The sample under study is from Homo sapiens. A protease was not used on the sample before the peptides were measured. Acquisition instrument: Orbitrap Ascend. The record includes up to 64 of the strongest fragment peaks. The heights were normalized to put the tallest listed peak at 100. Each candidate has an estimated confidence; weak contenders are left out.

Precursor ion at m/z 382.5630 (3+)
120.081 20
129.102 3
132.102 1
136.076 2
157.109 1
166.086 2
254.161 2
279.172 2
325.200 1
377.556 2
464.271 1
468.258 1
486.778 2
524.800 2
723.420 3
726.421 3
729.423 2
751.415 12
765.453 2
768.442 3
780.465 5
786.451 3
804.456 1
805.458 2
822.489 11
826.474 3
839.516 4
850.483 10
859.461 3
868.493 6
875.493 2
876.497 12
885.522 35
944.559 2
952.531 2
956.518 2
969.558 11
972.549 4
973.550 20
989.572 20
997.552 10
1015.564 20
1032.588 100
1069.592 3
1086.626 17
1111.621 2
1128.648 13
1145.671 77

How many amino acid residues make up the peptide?
9 residues in total.

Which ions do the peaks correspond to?
- 132.102: y_1
- 279.172: y_2
- 989.572: y_8
- 254.161: b_2
- 325.200: b_3
- 768.442: b_6
- 804.456: y_6-NH3
- 875.493: y_7-NH3
- 972.549: y_8-NH3
- 486.778: y_8-NH3++
- 751.415: b_6-NH3
- 850.483: b_7-NH3
- 997.552: b_8-NH3
- 1145.671: precursor
- 120.081: immonium F

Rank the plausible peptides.
RPAMRRVFL
Assignment confidence: 99%

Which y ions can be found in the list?
y1, y2 and y8.